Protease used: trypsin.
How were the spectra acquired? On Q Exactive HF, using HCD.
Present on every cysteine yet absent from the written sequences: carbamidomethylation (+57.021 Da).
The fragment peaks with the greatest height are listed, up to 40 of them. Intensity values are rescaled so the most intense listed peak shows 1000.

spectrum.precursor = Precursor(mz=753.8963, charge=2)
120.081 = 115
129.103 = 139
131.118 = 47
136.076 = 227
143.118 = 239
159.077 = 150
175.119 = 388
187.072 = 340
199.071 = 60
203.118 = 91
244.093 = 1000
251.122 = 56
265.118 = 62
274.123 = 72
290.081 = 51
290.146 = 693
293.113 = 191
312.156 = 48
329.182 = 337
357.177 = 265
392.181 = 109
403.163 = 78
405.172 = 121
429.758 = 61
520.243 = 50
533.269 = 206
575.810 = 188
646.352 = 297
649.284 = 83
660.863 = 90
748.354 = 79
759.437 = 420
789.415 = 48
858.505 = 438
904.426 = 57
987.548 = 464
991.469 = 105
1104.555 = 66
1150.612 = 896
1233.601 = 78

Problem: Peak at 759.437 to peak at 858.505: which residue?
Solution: A difference of 99.068 is observed; it matches valine (V), residue mass 99.068.

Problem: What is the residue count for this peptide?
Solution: The peptide has 13 residues.

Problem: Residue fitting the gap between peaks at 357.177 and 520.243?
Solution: Gap: 163.066 | Match: tyrosine (Y) | Residue mass: 163.063

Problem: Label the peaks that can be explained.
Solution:
b3	244.093
y9	1150.612
y2	290.146
y8	987.548
y7	858.505
y6	759.437
y1	175.119
b2	187.072
a4	329.182
y5	646.352
b4	357.177
Y immonium	136.076
y4	533.269
int. YE	293.113
y9^2	575.810
a2	159.077
y3	405.172
int. YEV	392.181
y11^2	660.863
b6	649.284
b7	748.354
int. YE-28	265.118
y7^2	429.758
b5	520.243

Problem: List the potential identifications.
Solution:
#1 DAGIYEVILKDDR - 99%